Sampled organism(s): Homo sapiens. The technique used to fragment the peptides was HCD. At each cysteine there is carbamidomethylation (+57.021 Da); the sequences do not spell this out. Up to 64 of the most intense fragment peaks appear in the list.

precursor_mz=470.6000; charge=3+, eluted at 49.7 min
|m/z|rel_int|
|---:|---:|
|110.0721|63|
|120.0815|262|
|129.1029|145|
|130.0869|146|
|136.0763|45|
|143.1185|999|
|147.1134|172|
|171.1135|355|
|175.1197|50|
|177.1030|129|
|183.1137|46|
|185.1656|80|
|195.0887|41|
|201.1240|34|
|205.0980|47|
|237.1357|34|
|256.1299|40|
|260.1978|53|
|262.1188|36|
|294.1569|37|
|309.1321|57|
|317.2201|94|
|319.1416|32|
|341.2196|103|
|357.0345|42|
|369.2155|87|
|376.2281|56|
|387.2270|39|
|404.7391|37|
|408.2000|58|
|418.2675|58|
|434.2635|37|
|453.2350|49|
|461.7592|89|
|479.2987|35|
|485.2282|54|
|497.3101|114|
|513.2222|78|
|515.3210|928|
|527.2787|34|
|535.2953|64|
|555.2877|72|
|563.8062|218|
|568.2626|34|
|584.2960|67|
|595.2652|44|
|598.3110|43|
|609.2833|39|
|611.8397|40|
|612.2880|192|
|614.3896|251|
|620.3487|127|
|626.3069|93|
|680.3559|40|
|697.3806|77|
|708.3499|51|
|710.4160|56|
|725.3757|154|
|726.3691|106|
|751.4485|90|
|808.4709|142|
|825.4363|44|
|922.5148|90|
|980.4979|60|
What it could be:
1. AVIGFNGHVPTGLK (high, 90%)
Monoisotopic mass: 1408.7827 Da
Matched intensity: 76%
From protein: Cilia- and flagella-associated protein 52 (CFAP52, Q8N1V2)
Protein positions: 18-31
Neutral mass: 1408.778 Da
Fragment assignments: 110.0721: imm(H) | 120.0815: imm(F) | 129.1029: y1-H2O | 130.0869: y1-NH3 | 143.1185: a2 | 147.1134: y1 | 171.1135: b2 | 177.1030: internal GF-CO | 195.0887: internal GH | 201.1240: y4-NH3^2 | 205.0980: internal GF | 237.1357: internal HV | 256.1299: internal PTG | 260.1978: y2 | 262.1188: internal FN | 294.1569: internal GHV | 309.1321: internal NGH | 317.2201: y3 | 319.1416: internal GFN | 341.2196: b4 | 369.2155: internal PTGL | 376.2281: y7^2 | 404.7391: y8^2 | 408.2000: internal NGHV | 418.2675: y4 | 461.7592: y9^2 | 497.3101: y5-H2O | 515.3210: y5 | 535.2953: y10^2 | 555.2877: y11-NH3^2 | 563.8062: y11^2 | 611.8397: y12-NH3^2 | 614.3896: y6 | 620.3487: y12^2 | 751.4485: y7 | 808.4709: y8 | 922.5148: y9